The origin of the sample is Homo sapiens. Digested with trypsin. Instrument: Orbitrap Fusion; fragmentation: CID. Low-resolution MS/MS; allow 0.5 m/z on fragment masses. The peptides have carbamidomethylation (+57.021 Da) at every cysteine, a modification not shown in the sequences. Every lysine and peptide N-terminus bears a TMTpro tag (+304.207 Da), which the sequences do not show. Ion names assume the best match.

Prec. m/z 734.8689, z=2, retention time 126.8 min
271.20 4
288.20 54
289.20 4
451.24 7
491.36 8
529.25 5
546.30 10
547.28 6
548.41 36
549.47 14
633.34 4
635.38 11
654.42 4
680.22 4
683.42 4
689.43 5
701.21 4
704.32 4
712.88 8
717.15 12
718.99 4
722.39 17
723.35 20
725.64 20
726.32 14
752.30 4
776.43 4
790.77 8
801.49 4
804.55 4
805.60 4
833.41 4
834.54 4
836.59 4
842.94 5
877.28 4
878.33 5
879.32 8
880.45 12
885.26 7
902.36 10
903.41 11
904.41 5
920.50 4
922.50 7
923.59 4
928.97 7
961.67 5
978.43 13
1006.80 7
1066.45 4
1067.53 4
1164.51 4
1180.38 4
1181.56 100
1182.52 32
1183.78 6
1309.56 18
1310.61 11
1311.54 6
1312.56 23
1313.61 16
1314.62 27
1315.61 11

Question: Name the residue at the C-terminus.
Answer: Residue: arginine (R).

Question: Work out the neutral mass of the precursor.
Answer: 1467.723 Da, the result of (m/z minus 1.00728) times 2.

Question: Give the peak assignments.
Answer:
y2-NH3 271.20
y2 288.20
b1 491.36
precursor-H2O++ 725.64
b3 752.30
b4 880.45
y7 978.43
b5 1066.45
b5 13C 1067.53
b6-NH3 1164.51
b6 1181.56
b6 13C 1182.52

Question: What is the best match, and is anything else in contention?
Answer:
  WTCQWDLR | 0.98

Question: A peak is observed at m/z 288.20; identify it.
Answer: What appears at m/z 288.20 is y2, namely the last 2 residues (LR), charge 1+.

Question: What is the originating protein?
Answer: Plexin-B2 (PLXNB2, O15031), residues 635 to 642.

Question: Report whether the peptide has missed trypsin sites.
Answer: There are none.